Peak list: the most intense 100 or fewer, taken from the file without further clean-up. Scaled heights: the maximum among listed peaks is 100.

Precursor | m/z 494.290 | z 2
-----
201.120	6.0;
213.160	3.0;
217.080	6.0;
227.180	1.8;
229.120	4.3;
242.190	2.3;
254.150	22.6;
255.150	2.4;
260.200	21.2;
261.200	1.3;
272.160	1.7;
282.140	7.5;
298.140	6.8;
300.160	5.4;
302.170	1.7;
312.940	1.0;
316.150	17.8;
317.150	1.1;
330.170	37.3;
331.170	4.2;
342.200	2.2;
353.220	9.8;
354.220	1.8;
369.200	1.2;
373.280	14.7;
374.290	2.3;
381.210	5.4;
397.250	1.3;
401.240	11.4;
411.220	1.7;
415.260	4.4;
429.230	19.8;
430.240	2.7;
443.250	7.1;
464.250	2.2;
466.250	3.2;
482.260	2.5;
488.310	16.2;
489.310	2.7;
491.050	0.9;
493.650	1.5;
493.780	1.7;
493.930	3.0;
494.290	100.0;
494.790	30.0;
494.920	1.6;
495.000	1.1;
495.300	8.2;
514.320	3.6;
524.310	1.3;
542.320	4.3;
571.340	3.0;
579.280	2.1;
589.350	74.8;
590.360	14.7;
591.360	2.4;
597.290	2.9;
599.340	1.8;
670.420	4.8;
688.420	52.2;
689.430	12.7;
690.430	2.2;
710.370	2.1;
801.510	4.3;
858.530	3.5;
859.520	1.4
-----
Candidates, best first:
1) EGIVTDLIK (high)
Mods: none
Formula: C44H78N10O15
Matched intensity: 66%
Bonds covered: 7 of 8
Neutral mass: 986.565 Da
Cleavage: one end was not made by the enzyme
Labelled peaks: 213.160 (int(IV)); 217.080 (int(TD)); 229.120 (int(DL)); 260.200 (y2); 272.160 (a3); 282.140 (b3-H2O); 298.140 (int(VTD-H2O)); 300.160 (b3); 316.150 (int(VTD)); 317.150 (int(VTD) iso1); 342.200 (int(DLI)); 373.280 (y3); 381.210 (b4-H2O); 443.250 (int(TDLI)); 482.260 (b5-H2O); 488.310 (y4); 489.310 (y4 iso1); 494.290 (p²⁺); 494.790 (p²⁺ iso1); 571.340 (y5-H2O); 589.350 (y5); 597.290 (b6-H2O); 670.420 (y6-H2O); 688.420 (y6); 710.370 (b7-H2O); 801.510 (y7); 858.530 (y8)

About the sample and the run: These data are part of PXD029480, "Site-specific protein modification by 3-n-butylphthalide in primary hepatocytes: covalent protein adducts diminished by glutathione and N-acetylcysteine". Species: Rattus norvegicus. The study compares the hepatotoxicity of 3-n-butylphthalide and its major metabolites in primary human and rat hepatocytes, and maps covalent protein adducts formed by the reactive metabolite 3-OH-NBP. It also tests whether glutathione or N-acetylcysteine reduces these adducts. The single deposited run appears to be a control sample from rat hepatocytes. Primary rat hepatocyte proteins digested and analysed by LC-MS/MS on a Q Exactive HF-X to identify 3-OH-NBP-modified Cys, Lys and Ser sites. Digestion enzyme: trypsin. Spectra were acquired on Q Exactive HF-X.